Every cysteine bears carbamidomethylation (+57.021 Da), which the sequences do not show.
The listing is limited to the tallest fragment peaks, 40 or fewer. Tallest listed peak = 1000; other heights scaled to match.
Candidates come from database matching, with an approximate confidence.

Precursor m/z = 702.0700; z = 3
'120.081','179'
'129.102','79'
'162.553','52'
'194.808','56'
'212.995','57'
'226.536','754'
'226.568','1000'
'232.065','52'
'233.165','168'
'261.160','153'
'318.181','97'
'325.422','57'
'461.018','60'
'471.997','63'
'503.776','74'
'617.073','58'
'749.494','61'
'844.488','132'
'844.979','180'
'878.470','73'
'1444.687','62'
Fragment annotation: 844.488 is y16 2+; 261.160 is b2; 318.181 is b3; 129.102 is y1-H2O; 233.165 is a2; 120.081 is imm F
What it could be:
  FIGVPGGRIPVVGDFFVISK (prob. 0.60)
Neutral mass: 2103.188 Da

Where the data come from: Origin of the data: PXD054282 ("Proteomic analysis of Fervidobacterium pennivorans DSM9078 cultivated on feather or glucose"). The sample comes from Fervidobacterium pennivorans DSM 9078. The protease used was trypsin. MS instrument: Orbitrap Exploris 480.